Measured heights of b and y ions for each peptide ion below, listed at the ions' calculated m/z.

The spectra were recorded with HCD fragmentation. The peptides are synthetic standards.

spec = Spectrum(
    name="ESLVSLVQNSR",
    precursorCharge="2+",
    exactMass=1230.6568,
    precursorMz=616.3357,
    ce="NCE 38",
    peaks={175.119: (7, "y1+"), 217.082: (14, "b2+"), 262.151: (3, "y2+"), 330.166: (9, "b3+"), 376.194: (7, "y3+"), 429.234: (1, "b4+"), 504.252: (19, "y4+"), 603.321: (34, "y5+"), 716.405: (22, "y6+"), 803.437: (100, "y7+"), 902.505: (31, "y8+"), 1015.589: (6, "y9+")}
)

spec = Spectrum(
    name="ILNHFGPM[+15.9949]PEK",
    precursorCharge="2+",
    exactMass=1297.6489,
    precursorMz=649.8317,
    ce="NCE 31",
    peaks={147.113: (32, "y1+"), 227.175: (35, "b2+"), 276.155: (9, "y2+"), 341.218: (5, "b3+"), 373.208: (100, "y3+"), 478.277: (29, "b4+"), 479.726: (46, "y8++"), 536.748: (64, "y9++"), 576.779: (3, "b10++"), 593.290: (47, "y10++"), 617.296: (18, "y5+"), 625.346: (35, "b5+"), 674.318: (68, "y6+"), 682.367: (17, "b6+"), 821.386: (60, "y7+"), 926.455: (59, "b8+"), 958.445: (30, "y8+"), 1072.488: (33, "y9+"), 1152.551: (5, "b10+")}
)

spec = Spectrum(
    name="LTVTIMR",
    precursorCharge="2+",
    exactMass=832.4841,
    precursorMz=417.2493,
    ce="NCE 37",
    peaks={175.119: (70, "y1+"), 215.139: (35, "b2+"), 306.159: (16, "y2+"), 314.207: (2, "b3+"), 419.243: (28, "y3+"), 520.291: (96, "y4+"), 619.360: (100, "y5+"), 720.407: (54, "y6+")}
)

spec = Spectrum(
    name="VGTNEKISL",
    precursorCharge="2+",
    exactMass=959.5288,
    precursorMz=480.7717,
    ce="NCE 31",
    peaks={132.102: (100, "y1+"), 157.097: (49, "b2+"), 219.134: (94, "y2+"), 258.145: (23, "b3+"), 332.218: (9, "y3+"), 372.188: (15, "b4+"), 460.313: (20, "y4+"), 589.356: (36, "y5+"), 629.325: (23, "b6+"), 703.398: (35, "y6+"), 742.409: (26, "b7+"), 804.446: (30, "y7+"), 829.441: (28, "b8+"), 861.468: (79, "y8+")}
)

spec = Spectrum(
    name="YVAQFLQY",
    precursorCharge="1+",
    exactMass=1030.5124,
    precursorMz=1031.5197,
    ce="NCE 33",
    peaks={182.081: (4, "y1+"), 263.139: (100, "b2+"), 310.140: (29, "y2+"), 334.176: (41, "b3+"), 423.224: (10, "y3+"), 462.235: (51, "b4+"), 570.292: (5, "y4+"), 609.303: (48, "b5+"), 722.387: (12, "b6+"), 850.446: (3, "b7+")}
)

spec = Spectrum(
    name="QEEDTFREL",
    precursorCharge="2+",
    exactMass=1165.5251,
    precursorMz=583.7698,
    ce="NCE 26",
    peaks={132.102: (12, "y1+"), 258.108: (26, "b2+"), 261.145: (4, "y2+"), 333.184: (4, "y5++"), 387.151: (7, "b3+"), 417.246: (55, "y3+"), 453.701: (2, "b7++"), 455.219: (5, "y7++"), 502.178: (2, "b4+"), 518.223: (20, "b8++"), 564.314: (90, "y4+"), 665.362: (85, "y5+"), 780.389: (87, "y6+"), 906.395: (2, "b7+"), 909.431: (100, "y7+"), 1038.474: (19, "y8+")}
)

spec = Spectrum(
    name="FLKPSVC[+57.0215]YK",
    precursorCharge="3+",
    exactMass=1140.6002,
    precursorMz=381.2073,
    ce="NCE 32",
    peaks={147.113: (22, "y1+"), 235.607: (1, "y3++"), 261.160: (5, "b2+"), 310.176: (24, "y2+"), 377.184: (25, "y6++"), 389.255: (2, "b3+"), 441.231: (10, "y7++"), 470.207: (59, "y3+"), 569.275: (16, "y4+"), 573.340: (4, "b5+"), 656.307: (27, "y5+"), 672.408: (1, "b6+"), 753.360: (100, "y6+"), 881.455: (1, "y7+")}
)